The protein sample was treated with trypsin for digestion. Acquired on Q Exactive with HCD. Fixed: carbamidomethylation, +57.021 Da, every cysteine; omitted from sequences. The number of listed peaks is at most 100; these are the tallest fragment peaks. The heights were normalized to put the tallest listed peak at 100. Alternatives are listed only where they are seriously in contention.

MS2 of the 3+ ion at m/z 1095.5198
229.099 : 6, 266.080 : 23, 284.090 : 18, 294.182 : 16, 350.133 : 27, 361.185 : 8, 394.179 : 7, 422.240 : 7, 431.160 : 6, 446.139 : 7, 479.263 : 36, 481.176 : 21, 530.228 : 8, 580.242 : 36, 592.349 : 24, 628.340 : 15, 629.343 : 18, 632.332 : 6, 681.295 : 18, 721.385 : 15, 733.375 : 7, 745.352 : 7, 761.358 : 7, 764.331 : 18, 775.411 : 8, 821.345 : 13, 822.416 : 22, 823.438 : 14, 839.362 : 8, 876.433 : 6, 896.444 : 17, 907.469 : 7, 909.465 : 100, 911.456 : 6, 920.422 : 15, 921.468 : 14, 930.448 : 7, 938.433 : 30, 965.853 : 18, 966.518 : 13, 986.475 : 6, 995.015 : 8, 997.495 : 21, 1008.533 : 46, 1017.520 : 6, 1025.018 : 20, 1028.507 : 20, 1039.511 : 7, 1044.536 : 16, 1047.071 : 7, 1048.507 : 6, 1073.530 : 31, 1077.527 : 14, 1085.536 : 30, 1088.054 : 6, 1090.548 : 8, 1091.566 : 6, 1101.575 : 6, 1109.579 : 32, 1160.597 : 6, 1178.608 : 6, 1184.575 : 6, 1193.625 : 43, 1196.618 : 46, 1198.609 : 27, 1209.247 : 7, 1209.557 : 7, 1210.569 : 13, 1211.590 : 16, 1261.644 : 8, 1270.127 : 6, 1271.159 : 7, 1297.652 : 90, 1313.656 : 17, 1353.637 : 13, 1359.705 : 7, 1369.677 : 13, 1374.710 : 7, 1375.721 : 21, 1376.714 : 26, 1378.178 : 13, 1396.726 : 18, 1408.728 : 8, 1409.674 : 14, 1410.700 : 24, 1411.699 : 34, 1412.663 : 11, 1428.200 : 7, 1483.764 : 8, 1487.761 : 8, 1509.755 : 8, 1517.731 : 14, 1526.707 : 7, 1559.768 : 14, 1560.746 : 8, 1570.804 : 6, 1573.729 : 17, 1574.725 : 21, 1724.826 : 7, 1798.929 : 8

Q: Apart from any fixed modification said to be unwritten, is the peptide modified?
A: No, there is none to report.

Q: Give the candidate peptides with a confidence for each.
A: ADYMVTTGVTQTEETSSSVTSTVSTEIGGAFK (99%)

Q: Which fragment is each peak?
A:
  294.182 y2
  422.240 y4
  479.263 y5
  592.349 y6
  721.385 y7
  909.465 y9
  1008.533 y10
  1109.579 y11
  1196.618 y12
  1297.652 y13
  1396.726 y14
  1483.764 y15
  1570.804 y16
  350.133 b3
  481.176 b4
  580.242 b5
  681.295 b6
  839.362 b8
  938.433 b9
  1091.566 y11-H2O
  1178.608 y12-H2O
  733.375 y15-H2O++
  764.331 b7-H2O
  821.345 b8-H2O
  920.422 b9-H2O
  394.179 internal YMV

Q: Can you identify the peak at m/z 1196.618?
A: The ion observed at m/z 1196.618 is y12. It represents the last 12 residues (STVSTEIGGAFK), charge 1+.

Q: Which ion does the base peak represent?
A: The signal at m/z 909.465 corresponds to y9, namely the last 9 residues (STEIGGAFK), charge 1+.

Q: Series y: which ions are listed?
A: y2, y4, y5, y6, y7, y9, y10, y11, y12, y13, y14, y15 and y16.

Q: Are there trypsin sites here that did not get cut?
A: None.